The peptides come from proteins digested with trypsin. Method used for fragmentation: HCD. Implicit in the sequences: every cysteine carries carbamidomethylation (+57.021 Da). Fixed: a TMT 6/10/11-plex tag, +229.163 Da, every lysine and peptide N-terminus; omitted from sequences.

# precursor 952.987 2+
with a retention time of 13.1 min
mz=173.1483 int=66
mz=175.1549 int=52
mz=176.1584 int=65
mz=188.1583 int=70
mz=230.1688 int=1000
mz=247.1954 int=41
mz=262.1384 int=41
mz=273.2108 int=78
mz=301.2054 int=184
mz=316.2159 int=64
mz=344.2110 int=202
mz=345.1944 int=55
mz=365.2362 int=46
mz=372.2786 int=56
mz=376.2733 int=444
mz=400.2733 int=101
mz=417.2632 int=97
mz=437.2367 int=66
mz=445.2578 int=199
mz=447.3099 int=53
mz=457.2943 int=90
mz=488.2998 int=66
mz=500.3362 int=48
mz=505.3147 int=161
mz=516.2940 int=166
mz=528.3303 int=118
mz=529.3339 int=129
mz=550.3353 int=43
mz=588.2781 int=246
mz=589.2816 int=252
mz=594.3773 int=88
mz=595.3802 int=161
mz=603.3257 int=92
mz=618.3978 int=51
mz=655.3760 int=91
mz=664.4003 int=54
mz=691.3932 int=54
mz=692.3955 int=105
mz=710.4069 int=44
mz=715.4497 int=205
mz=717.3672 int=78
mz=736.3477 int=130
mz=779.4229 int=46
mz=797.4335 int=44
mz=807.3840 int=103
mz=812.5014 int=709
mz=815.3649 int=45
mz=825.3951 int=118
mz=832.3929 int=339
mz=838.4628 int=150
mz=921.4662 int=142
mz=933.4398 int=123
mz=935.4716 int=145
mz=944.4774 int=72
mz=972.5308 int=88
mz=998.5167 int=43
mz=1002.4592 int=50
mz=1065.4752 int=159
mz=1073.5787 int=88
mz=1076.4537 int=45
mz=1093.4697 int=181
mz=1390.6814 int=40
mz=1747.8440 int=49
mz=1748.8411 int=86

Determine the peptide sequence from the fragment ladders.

The precursor is at m/z 952.987, its charge is 2+, and its neutral mass is 1903.959 Da.

y ladder, starting at 19.018 for water plus a proton, read from the C-terminus:
y1 376.2733: +357.2555 = K(+229.16)
y2 505.3147: +129.0414 = E
y3 618.3978: +113.0831 = L/I
y4 715.4497: +97.0519 = P
y5 812.5014: +97.0517 = P
y6 972.5308: +160.0294 = C(+57.02)
y7 1073.5787: +101.0479 = T
What remains between the final y ion and the whole peptide (MH+)? 831.39 = a gap, not read here

From the N-terminus, the b series, with one proton (1.007) as its origin:
b1 344.2110: +343.2037 = N with the terminal +229.16
b2 445.2578: +101.0468 = T
b3 516.2940: +71.0362 = A
b4 603.3257: +87.0317 = S
b5 717.3672: +114.0415 = N
b6 832.3929: +115.0257 = D
b7 933.4398: +101.0469 = T
b8 1093.4697: +160.0299 = C(+57.02)

NTASNDTCPPLEK is the matched peptide, and its calculated mass is 1903.972 Da. Caveat: nothing in these steps tells L from I.

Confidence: near certain, 99%
What each peak is: [(376.2733, "y1 +K"), (505.3147, "y2 +E"), (618.3978, "y3 +L"), (715.4497, "y4 +P"), (812.5014, "y5 +P"), (972.5308, "y6 +C"), (1073.5787, "y7 +T"), (344.2110, "b1 +N"), (445.2578, "b2 +T"), (516.2940, "b3 +A"), (603.3257, "b4 +S"), (717.3672, "b5 +N"), (832.3929, "b6 +D"), (933.4398, "b7 +T"), (1093.4697, "b8 +C"), (815.3649, "b6-NH3"), (316.2159, "a1"), (417.2632, "a2"), (488.2998, "a3"), (1065.4752, "a8"), (944.4774, "prec-NH3^2+"), (437.2367, "int(PPLE)"), (230.1688, "cleaved tag")]